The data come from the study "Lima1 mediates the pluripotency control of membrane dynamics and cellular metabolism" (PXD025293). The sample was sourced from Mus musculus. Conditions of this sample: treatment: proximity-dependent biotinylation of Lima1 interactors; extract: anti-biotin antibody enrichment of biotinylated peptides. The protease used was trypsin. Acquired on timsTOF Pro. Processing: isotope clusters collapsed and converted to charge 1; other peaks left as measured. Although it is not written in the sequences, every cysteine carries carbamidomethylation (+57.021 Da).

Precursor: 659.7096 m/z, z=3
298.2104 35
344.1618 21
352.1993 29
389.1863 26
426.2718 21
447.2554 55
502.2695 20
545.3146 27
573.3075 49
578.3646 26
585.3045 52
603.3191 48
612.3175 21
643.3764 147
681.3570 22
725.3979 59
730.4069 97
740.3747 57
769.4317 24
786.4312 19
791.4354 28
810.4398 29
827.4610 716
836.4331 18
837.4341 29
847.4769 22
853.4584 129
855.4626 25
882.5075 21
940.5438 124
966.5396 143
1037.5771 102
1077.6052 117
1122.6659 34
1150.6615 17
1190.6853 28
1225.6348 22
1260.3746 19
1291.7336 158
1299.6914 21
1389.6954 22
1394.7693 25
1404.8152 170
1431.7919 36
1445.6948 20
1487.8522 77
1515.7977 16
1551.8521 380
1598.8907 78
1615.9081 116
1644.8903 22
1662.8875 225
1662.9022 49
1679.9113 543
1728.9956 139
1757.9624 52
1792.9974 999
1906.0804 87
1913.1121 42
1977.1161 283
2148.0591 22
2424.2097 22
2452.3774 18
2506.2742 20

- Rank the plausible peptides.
    ALLQM[Oxidation]ITIHLPSPVTAQK (secure)

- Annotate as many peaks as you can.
  447.2554 = y4, 643.3764 = y6, 730.4069 = y7, 827.4610 = y8, 940.5438 = y9, 1077.6052 = y10, 1190.6853 = y11, 1291.7336 = y12, 1404.8152 = y13, 1551.8521 = y14, 1679.9113 = y15, 1792.9974 = y16, 1906.0804 = y17, 298.2104 = b3, 426.2718 = b4, 573.3075 = b5, 1037.5771 = b9, 1150.6615 = b10, 1431.7919 = b13, 810.4398 = y8-NH3, 1487.8522 = y14-CH4SO, 1615.9081 = y15-CH4SO, 1662.8875 = y15-NH3, 1728.9956 = y16-CH4SO, 769.4317 = b7-H2O, 882.5075 = b8-H2O, 1122.6659 = a10, 1977.1161 = parent, 352.1993 = internal-TIH, 389.1863 = internal-LQM[Oxidation], 502.2695 = internal-LLQM[Oxidation]

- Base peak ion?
  For m/z 1792.9974, the assignment is y16: the last 16 residues (LQMITIHLPSPVTAQK), charge 1+.

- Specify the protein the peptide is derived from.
  Elongation factor 2 (Eef2, P58252), residues 349 to 366.